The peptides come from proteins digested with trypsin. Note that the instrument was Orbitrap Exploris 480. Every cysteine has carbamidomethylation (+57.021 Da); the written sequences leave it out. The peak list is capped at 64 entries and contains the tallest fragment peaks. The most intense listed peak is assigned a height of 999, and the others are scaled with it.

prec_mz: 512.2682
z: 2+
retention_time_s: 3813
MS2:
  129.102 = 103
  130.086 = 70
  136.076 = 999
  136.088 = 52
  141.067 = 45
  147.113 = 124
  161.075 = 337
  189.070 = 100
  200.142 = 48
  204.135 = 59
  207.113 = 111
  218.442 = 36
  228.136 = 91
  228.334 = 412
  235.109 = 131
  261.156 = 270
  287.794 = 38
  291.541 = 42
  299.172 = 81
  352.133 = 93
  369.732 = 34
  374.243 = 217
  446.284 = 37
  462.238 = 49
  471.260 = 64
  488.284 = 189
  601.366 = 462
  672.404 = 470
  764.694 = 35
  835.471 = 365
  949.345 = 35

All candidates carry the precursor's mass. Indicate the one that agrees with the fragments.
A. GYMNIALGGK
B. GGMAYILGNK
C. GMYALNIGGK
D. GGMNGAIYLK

Chosen: C (GMYALNIGGK). Looking at matched b and y ions, we get 6 for A, 2 for B, 10 for C and 1 for D.

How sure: very strong
Fragment matches:
129.10: y_1-H2O
130.09: y_1-NH3
136.08: Y immonium
147.11: y_1
161.08: a_2
189.07: b_2
204.14: y_2
207.11: internal YA-CO
228.14: internal LN
235.11: internal YA
261.16: y_3
299.17: internal ALN
352.13: b_3
374.24: y_4
462.24: internal YALN
471.26: y_5-NH3
488.28: y_5
601.37: y_6
672.40: y_7
835.47: y_8